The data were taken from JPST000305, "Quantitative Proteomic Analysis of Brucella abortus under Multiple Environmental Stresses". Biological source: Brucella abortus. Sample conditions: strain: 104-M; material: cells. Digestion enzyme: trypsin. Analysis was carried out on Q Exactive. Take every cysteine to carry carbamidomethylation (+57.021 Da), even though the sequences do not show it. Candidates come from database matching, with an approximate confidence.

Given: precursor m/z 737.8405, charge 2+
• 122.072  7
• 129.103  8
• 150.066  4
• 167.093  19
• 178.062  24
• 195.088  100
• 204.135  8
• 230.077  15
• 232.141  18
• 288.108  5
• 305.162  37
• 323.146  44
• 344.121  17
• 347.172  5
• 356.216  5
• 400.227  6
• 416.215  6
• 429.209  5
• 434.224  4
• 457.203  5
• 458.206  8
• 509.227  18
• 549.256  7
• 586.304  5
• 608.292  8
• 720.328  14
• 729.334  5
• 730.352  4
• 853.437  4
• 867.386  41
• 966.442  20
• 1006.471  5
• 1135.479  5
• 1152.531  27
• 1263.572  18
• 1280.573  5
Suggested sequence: GHQWVGNFDETGK
P(correct): 0.99
Lower-ranked matches: none found
Modified residues: none
Chemical formula: C65H91N19O21
Calculated mass: 1473.6637 Da
Precursor mass error: +1.9 ppm
Share of listed intensity explained: 63%
Cleavages seen: 7 of 12
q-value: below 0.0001
Protein: DUF2249 domain-containing protein (BruAb2_0925, Q576X3)
Location: 151-163
Taxon: Brucella abortus
Neutral mass: 1473.666 Da
Order taken from the database: G1-H2, G6-F8, E10-T11, G12-K13
Annotation:
• 122.072  7 "n/a"
• 129.103  8 "y1-H2O+"
• 150.066  4 "n/a"
• 167.093  19 "a2+"
• 178.062  24 "n/a"
• 195.088  100 "b2+"
• 204.135  8 "y2+"
• 230.077  15 "n/a"
• 232.141  18 "n/a"
• 288.108  5 "n/a"
• 305.162  37 "n/a"
• 323.146  44 "b3+"
• 344.121  17 "n/a"
• 347.172  5 "n/a"
• 356.216  5 "n/a"
• 400.227  6 "n/a"
• 416.215  6 "y4-H2O+"
• 429.209  5 "n/a"
• 434.224  4 "y4+"
• 457.203  5 "n/a"
• 458.206  8 "n/a"
• 509.227  18 "b4+"
• 549.256  7 "y5+"
• 586.304  5 "n/a"
• 608.292  8 "b5+"
• 720.328  14 "n/a"
• 729.334  5 "p-NH3++"
• 730.352  4 "n/a"
• 853.437  4 "n/a"
• 867.386  41 "y8+"
• 966.442  20 "y9+"
• 1006.471  5 "n/a"
• 1135.479  5 "n/a"
• 1152.531  27 "y10+"
• 1263.572  18 "y11-NH3+"
• 1280.573  5 "y11+"